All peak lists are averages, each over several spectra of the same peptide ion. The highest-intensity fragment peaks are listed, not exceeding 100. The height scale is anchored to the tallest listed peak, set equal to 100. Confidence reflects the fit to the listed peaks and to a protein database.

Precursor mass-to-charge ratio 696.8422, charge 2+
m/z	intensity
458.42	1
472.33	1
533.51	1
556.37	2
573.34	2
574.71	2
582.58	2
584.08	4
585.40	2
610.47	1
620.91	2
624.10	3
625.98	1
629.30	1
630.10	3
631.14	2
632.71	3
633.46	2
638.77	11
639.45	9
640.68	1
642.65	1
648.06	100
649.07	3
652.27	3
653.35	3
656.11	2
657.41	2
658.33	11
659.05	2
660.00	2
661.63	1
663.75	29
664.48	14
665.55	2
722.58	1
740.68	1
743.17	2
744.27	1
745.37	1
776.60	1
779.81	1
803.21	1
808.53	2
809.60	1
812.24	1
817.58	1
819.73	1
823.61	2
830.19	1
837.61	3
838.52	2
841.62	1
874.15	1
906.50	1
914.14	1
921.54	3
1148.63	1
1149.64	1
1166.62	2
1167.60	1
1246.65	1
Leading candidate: KTLELHDS[+79.9663]IEK (99%)
Modifications: phosphorylation on S8; Calculated monoisotopic mass: 1391.6698 Da; Explained intensity: 42%
Fragment matches:
| m/z | ion |
|---|---|
| 584.08 | y10-H3PO4++ |
| 648.06 | p-H3PO4++ |
| 808.53 | y6 |
| 809.60 | y6 isotope |
| 837.61 | b7 |
| 921.54 | y7 |
| 1166.62 | y10-H3PO4 |
| 1167.60 | y10-H3PO4 isotope |

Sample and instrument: The sample is from Plasmodium falciparum. Fragmented by CID. Fragment tolerance: 0.5 m/z.